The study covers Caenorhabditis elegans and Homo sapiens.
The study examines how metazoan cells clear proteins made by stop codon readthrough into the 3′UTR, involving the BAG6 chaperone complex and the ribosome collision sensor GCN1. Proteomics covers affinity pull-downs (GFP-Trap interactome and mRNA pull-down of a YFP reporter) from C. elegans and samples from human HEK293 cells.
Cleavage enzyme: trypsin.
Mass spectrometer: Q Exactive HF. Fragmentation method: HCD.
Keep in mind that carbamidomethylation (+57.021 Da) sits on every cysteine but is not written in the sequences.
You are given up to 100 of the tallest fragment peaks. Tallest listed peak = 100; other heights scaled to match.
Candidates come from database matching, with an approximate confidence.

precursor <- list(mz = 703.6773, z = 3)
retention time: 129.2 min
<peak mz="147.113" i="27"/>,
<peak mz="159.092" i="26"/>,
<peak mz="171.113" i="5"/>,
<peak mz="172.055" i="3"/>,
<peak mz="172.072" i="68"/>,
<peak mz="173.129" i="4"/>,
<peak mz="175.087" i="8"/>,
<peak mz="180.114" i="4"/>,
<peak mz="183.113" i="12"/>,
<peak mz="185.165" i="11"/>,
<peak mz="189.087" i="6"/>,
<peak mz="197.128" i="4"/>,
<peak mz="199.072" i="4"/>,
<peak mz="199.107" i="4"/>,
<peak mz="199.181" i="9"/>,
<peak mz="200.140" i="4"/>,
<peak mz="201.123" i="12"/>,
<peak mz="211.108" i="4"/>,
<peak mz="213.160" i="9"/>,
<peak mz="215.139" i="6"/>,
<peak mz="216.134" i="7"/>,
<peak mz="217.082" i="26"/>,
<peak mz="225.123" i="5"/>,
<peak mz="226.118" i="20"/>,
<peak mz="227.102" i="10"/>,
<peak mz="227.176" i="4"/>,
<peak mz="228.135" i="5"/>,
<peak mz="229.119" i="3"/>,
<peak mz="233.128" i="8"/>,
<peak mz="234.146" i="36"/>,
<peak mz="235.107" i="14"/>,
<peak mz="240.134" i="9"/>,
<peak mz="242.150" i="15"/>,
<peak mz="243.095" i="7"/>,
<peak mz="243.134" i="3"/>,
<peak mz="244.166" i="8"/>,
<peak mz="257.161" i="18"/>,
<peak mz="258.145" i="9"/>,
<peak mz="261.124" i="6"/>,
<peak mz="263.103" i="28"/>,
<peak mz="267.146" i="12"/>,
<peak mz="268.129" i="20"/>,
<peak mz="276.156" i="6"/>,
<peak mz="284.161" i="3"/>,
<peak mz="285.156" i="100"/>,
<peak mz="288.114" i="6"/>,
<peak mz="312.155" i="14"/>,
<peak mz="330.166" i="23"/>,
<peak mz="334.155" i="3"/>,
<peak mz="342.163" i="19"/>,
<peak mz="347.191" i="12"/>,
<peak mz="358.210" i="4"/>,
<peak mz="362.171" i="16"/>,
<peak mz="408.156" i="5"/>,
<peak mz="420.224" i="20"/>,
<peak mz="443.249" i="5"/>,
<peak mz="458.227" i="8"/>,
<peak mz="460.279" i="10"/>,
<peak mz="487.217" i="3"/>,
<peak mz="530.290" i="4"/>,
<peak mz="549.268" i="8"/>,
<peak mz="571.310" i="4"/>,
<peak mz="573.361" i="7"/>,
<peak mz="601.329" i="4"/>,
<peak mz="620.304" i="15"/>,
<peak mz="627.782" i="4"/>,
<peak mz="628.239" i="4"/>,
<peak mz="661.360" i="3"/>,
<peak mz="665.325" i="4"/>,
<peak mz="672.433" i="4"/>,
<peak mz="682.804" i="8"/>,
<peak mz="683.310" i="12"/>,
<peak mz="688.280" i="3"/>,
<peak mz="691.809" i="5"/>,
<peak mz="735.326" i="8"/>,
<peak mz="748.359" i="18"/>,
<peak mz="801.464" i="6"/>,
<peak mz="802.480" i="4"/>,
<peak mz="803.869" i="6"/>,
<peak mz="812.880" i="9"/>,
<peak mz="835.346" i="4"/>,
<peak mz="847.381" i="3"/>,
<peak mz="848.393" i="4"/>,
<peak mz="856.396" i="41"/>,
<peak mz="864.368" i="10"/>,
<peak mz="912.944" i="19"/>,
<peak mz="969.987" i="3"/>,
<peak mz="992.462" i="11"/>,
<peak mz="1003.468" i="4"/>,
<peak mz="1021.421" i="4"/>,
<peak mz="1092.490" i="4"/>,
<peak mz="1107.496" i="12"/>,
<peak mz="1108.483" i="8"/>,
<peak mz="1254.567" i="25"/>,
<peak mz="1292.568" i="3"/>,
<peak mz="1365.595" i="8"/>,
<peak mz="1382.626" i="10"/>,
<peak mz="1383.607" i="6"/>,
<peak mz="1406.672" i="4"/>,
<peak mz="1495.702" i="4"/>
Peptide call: NGLISELQFDKEDAEWSK, 99%
Modifications: none | Calculated monoisotopic mass: 2108.0062 Da | Precursor mass error: +1.8 ppm | Share of listed intensity explained: 73% | Observed mass: 2108.010 Da | Order taken from the database: N1-G2
Assigned peaks:
147.113 → y1
159.092 → imm. W
171.113 → internal GL
172.072 → b2
173.129 → internal IS-CO
183.113 → internal IS-H2O
189.087 → internal SE-CO
199.072 → internal SE-H2O
199.181 → internal LI-CO
201.123 → internal IS
215.139 → internal EL-CO
216.134 → y2-H2O
217.082 → internal SE
225.123 → internal EL-H2O
227.176 → internal LI
234.146 → y2
235.107 → internal FD-CO
240.134 → internal KE-H2O
242.150 → internal LQ
243.134 → internal EL
257.161 → a3
258.145 → internal KE
263.103 → internal FD
267.146 → b3-H2O
268.129 → b3-NH3
285.156 → b3
312.155 → internal ISE-H2O
330.166 → internal ISE
420.224 → y3
443.249 → internal LISE
458.227 → internal SELQ
549.268 → y4
620.304 → y5
627.782 → y10 2+
682.804 → y11-H2O 2+
683.310 → y11-NH3 2+
691.809 → y11 2+
735.326 → y6
748.359 → y12 2+
803.869 → y13-H2O 2+
812.880 → y13 2+
847.381 → y14-H2O 2+
856.396 → y14 2+
864.368 → y7
912.944 → y15 2+
992.462 → y8
1107.496 → y9
1254.567 → y10
1365.595 → y11-NH3
1382.626 → y11
1495.702 → y12